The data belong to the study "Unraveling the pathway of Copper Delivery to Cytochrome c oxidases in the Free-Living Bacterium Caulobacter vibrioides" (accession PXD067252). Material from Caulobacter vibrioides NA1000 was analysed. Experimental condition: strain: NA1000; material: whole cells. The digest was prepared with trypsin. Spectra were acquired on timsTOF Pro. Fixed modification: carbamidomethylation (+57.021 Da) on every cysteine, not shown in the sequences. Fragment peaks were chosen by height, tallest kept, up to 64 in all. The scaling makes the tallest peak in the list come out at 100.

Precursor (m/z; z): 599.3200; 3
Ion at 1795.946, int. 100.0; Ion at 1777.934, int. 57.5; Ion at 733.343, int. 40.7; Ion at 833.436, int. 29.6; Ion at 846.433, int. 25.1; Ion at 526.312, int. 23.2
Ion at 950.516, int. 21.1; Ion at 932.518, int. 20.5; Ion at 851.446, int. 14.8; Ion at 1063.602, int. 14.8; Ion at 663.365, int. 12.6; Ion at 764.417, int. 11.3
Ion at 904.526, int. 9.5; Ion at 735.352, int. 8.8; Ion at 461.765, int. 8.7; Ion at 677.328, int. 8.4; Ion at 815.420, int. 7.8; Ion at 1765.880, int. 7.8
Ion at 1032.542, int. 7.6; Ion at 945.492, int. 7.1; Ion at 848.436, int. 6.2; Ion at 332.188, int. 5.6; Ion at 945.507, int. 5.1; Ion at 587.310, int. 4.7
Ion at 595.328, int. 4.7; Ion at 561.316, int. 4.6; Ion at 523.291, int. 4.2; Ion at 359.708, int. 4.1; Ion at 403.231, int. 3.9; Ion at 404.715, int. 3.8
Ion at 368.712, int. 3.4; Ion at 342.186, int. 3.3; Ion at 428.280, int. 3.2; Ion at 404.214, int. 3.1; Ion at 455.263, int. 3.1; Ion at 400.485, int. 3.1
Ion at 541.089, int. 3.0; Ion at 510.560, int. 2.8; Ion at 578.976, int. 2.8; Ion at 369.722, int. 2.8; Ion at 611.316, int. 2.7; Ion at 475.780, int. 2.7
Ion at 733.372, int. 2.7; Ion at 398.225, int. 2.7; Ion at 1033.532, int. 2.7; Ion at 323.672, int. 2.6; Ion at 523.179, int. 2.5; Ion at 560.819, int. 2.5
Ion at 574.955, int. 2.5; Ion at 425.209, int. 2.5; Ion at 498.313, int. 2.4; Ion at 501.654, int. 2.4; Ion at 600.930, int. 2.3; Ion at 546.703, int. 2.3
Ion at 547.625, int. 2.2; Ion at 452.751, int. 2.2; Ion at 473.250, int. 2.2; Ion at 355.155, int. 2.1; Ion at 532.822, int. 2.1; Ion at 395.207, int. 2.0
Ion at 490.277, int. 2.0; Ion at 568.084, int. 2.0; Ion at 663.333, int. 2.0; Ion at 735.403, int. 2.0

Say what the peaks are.
precursor (1795.946) | y7 (733.343) | b8-H2O (833.436) | y8 (846.433) | b5 (526.312) | b9 (950.516) | b9-H2O (932.518) | b8 (851.446) | b10 (1063.602) | b6 (663.365) | b7 (764.417) | y10 (1032.542) | b6²⁺ (332.188) | y9 (945.507) | b12-H2O²⁺ (595.328) | b10-H2O²⁺ (523.291) | y3 (403.231) | b3 (342.186) | b6-NH3²⁺ (323.672) | b11²⁺ (560.819) | a5 (498.313) | y9²⁺ (473.250)

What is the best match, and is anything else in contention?
RGQLAHTSVLGSADVER (prob. 0.99)

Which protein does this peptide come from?
Beta-lactamase family protein (CCNA_03294, A0A0H3CB89), residues 41 to 57.